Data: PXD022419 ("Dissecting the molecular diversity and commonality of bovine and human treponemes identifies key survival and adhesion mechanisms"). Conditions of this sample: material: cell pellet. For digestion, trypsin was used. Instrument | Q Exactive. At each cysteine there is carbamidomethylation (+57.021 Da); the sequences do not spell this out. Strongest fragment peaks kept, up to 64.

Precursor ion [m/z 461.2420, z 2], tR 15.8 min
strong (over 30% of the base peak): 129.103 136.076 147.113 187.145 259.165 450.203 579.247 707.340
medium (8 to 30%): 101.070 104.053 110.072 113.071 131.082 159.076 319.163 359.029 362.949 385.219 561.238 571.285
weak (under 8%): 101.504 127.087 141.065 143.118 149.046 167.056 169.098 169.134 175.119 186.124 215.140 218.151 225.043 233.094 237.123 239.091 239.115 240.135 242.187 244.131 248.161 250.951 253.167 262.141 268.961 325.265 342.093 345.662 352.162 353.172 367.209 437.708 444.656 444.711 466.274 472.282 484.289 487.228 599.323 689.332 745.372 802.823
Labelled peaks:
129.103: y1-18
187.145: a2
707.340: y6
147.113: y1
579.247: y5
450.203: y4
561.238: y5-18
319.163: y3
104.053: imm(M)
215.140: b2
262.141: y2
689.332: y6-18
472.282: b4
345.662: y6-17^2
244.131: y2-18
242.187: internal LK
Candidates, best first:
1. TLKEMGDK (firm, 99%)
Modified residues: none
Chemical formula: C38H68N10O14S
Matched intensity: 54%